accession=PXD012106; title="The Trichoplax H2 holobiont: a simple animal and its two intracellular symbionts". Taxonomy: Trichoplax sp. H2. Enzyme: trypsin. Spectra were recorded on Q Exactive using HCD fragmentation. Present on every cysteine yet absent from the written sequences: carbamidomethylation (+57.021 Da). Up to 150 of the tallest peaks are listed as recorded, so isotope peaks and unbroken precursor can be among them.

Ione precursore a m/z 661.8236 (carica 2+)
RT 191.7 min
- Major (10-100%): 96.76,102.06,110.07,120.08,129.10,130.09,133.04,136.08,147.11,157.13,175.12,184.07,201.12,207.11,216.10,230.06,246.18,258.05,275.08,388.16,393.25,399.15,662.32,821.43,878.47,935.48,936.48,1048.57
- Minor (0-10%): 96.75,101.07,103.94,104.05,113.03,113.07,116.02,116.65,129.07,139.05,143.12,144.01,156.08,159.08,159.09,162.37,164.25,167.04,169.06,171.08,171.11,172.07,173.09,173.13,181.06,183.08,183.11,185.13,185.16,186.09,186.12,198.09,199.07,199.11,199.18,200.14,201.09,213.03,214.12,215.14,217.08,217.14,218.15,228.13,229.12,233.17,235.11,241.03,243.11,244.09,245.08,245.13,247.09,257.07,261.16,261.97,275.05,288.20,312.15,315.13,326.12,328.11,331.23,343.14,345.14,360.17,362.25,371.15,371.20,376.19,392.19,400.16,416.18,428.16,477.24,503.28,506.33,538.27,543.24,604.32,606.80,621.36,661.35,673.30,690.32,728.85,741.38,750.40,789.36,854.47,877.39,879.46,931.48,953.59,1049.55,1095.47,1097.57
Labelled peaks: 147.11 = y1, 246.18 = y2, 393.25 = y3, 506.33 = y4, 621.36 = y5, 750.40 = y6, 821.43 = y7, 878.47 = y8, 935.48 = y9, 1048.57 = y10, 275.08 = b2, 388.16 = b3, 129.10 = y1-H2O, 130.09 = y1-NH3, 257.07 = b2-H2O, 258.05 = b2-NH3, 428.16 = b4-NH3, 133.04 = a1, 247.09 = a2, 360.17 = a3, 101.07 = GA-CO internal, 129.07 = GA internal, 143.12 = LG-CO internal, 171.11 = LG internal, 173.09 = AE-CO internal, 183.08 = AE-H2O internal, 186.09 = GGA internal, 200.14 = NL-CO internal, 201.09 = AE internal, 201.12 = DL-CO internal, 217.08 = ED-CO internal, 228.13 = NL internal, 229.12 = DL internal, 233.17 = LF-CO internal, 245.08 = ED internal, 261.16 = LF internal, 315.13 = GGAE internal, 102.06 = Imm-E, 120.08 = Imm-F, 936.48 = y9 M+1
Rank 1: CNLGGAEDLFVK
Posterior probability: 99%
Next best: none
Elemental formula: C57H91N15O19S; Theoretical neutral mass: 1321.6336 Da; Intensity explained: 57%; Bond coverage: 10 of 11; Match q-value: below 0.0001; Source protein: Clathrin heavy chain (TRIADDRAFT_51044, B3SAN9); Position in protein: 357-368; Neutral mass: 1321.633 Da; Order not fixed by the main ion series: C1-N2